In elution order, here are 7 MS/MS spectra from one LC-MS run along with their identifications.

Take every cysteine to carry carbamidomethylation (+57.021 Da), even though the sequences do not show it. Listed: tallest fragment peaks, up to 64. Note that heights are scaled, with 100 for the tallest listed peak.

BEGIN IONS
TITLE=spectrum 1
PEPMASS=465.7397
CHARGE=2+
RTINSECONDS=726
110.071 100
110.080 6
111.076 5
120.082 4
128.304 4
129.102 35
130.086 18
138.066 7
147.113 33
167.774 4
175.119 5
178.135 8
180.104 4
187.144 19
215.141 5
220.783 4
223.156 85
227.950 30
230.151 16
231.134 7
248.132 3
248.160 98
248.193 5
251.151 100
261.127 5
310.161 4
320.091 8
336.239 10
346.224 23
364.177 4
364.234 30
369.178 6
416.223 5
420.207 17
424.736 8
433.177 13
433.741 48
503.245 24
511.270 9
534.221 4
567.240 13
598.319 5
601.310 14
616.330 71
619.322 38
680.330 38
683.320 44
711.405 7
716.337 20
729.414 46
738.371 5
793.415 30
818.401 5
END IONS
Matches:
  HLIM[Oxidation]GDTK, probability 0.99
Calculated monoisotopic mass: 929.4641 Da | Intensity explained: 83%
Assigned peaks:
110.07  imm(H)
111.08  imm(H) isotope
129.10  y1-H2O
130.09  y1-NH3
147.11  y1
223.16  a2
230.15  y2-H2O
231.13  y2-NH3
248.16  y2
251.15  b2
261.13  internal IM[Oxidation]
320.09  internal M[Oxidation]GD
336.24  a3
346.22  b3-H2O
364.23  b3
420.21  y4
433.18  internal IM[Oxidation]GD
433.74  p-CH4SO 2+
503.25  y5-CH4SO
511.27  b4
567.24  y5
616.33  y6-CH4SO
619.32  b6-CH4SO
680.33  y6
683.32  b6
729.41  y7-CH4SO
793.42  y7

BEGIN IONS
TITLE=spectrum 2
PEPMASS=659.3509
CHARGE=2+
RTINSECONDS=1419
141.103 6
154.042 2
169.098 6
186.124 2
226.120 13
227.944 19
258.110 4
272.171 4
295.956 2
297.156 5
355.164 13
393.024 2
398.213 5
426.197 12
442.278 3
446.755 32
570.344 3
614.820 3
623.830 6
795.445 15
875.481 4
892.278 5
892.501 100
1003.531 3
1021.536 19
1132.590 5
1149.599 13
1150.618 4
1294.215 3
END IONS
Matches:
  APQEPPQQGLPR, probability 0.99
Calculated monoisotopic mass: 1316.6837 Da | Intensity explained: 86%
Assigned peaks:
141.10  a2
169.10  b2
226.12  internal PQ
258.11  internal QE
272.17  y2
297.16  b3
355.16  internal PQE
426.20  b4
442.28  y4
446.76  y8 2+
570.34  y5
614.82  y11-H2O 2+
623.83  y11 2+
795.45  y7
875.48  y8-NH3
892.50  y8
1003.53  y9-H2O
1021.54  y9
1132.59  y10-NH3
1149.60  y10

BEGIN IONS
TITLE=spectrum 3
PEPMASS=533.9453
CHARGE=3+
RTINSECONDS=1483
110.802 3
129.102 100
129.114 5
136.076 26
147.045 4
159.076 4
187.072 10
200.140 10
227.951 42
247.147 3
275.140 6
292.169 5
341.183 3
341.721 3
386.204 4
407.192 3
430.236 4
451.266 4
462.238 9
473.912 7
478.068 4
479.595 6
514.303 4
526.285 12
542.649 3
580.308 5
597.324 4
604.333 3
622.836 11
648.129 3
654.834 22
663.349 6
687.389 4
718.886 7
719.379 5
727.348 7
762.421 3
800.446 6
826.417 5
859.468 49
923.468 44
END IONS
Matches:
  YKDAAKPVM[Oxidation]ELYR, probability 0.99
Calculated monoisotopic mass: 1598.8127 Da | Intensity explained: 53%
Assigned peaks:
129.11  imm(R)
136.08  imm(Y)
275.14  b5 2+
292.17  b2
386.20  internal KDAA
407.19  b3
430.24  y7-CH4SO 2+
451.27  y3
462.24  y7 2+
479.60  y12 3+
526.29  y8 2+
580.31  y4
597.32  y10 2+
622.84  y11-CH4SO 2+
654.83  y11 2+
663.35  y5-CH4SO
718.89  y12 2+
727.35  y5
762.42  y6-CH4SO
826.42  y6
859.47  y7-CH4SO
923.47  y7

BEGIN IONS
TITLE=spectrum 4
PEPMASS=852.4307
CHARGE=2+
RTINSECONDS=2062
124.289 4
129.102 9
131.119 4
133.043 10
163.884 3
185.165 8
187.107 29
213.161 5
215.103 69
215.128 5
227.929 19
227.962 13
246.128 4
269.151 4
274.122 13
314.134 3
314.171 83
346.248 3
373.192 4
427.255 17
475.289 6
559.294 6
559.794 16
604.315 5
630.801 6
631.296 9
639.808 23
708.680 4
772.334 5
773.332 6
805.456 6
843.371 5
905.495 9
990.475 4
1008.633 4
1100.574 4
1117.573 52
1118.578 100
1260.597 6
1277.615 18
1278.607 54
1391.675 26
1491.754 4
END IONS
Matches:
  DVVICPDTSLEEAKK, probability 0.99
Calculated monoisotopic mass: 1702.8448 Da | Intensity explained: 53% | Organism: Heterocephalus glaber
Assigned peaks:
129.10  y1-H2O
133.04  imm(C(cam))
185.17  internal VI-CO
187.11  a2
213.16  internal VI
215.10  b2
246.13  internal IC-CO
274.12  internal IC
314.13  internal PDT
314.17  b3
346.25  y3
373.19  internal VIC
427.26  b4
475.29  y4
559.29  y10 2+
630.80  y11-NH3 2+
631.30  y11-NH3 2+ isotope
905.50  y8
1117.57  y10
1277.62  y11

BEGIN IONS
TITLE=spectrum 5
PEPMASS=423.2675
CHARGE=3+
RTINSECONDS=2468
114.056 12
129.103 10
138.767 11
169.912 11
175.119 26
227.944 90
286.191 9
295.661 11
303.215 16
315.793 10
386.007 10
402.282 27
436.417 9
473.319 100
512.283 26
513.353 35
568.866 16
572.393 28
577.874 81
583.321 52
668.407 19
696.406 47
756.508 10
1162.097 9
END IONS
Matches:
  [Acetyl]-AELRALVAVKR, probability 0.99
Calculated monoisotopic mass: 1266.7772 Da | Intensity explained: 75%
Assigned peaks:
114.06  b1
175.12  y1
286.19  y2-NH3
303.22  y2
402.28  y3
473.32  y4
512.28  b4
513.35  y9 2+
568.87  y10-H2O 2+
572.39  y5
577.87  y10 2+
583.32  b5
668.41  a6
696.41  b6
756.51  y7

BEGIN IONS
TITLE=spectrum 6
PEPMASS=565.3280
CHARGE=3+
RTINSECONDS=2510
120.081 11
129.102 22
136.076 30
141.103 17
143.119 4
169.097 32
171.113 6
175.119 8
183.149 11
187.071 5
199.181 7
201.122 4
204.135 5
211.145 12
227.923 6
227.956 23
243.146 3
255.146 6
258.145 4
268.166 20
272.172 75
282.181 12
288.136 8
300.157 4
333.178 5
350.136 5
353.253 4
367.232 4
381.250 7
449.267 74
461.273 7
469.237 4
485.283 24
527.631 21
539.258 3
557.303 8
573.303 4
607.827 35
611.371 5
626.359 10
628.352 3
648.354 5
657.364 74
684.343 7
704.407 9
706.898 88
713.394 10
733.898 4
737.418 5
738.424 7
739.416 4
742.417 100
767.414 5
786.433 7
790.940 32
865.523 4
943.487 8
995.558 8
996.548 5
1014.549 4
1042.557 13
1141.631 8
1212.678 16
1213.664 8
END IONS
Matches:
  LPAVVTTDLRLNEPR, probability 0.99
Calculated monoisotopic mass: 1692.9523 Da | Intensity explained: 68%
Assigned peaks:
141.10  internal PA-CO
143.12  internal AV-CO
169.10  internal PA
171.11  internal AV
175.12  y1
183.15  a2
201.12  internal VT
211.15  b2
255.15  y2-NH3
268.17  internal PAV
272.17  y2
282.18  b3
353.25  a4
367.23  internal PAVV
381.25  b4
449.27  y7 2+
527.63  y14 3+
557.30  y9 2+
607.83  y10 2+
648.35  y11-H2O 2+
657.36  y11 2+
706.90  y12 2+
733.90  y13-NH3 2+
742.42  y13 2+
767.41  y6-NH3
790.94  y14 2+

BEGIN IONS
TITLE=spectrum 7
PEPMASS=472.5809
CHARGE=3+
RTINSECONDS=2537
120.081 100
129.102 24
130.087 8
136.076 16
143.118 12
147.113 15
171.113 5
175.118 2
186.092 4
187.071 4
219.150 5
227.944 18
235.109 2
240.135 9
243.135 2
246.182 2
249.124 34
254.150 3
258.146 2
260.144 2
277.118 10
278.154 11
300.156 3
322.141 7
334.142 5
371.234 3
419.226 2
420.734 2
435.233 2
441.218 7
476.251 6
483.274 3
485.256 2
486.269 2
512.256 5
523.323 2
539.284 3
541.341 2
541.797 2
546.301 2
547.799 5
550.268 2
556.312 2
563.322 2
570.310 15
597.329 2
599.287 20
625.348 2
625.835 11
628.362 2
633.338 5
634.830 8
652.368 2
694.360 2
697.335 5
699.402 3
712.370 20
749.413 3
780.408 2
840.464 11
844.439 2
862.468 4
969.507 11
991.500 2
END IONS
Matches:
  FEGLEKISAYMK, probability 0.99
Calculated monoisotopic mass: 1414.7166 Da | Intensity explained: 77% | Organism: Heterocephalus glaber
Assigned peaks:
120.08  imm(F)
129.10  y1-H2O
130.09  y1-NH3
136.08  imm(Y)
143.12  internal GL-CO
147.11  y1
171.11  internal GL
187.07  internal EG
235.11  internal AY
240.14  internal EK-H2O
243.14  internal LE
249.12  a2
258.15  internal EK
260.14  y2-H2O
277.12  b2
278.15  y2
300.16  internal EGL
322.14  internal SAY
334.14  b3
420.73  y7 2+
441.22  y3
476.25  y8-H2O 2+
485.26  y8 2+
512.26  y4
541.80  y9 2+
570.31  y10 2+
599.29  y5
634.83  y11 2+
694.36  y6-H2O
712.37  y6
840.46  y7
969.51  y8

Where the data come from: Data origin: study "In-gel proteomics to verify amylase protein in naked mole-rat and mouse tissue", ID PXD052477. The study's record names Mus musculus and Heterocephalus glaber. Conditions of this sample: extract: in-gel tryptic digest. Proteolysis was carried out with trypsin. For these measurements the instrument was Orbitrap Exploris 480 and fragmentation was done by HCD.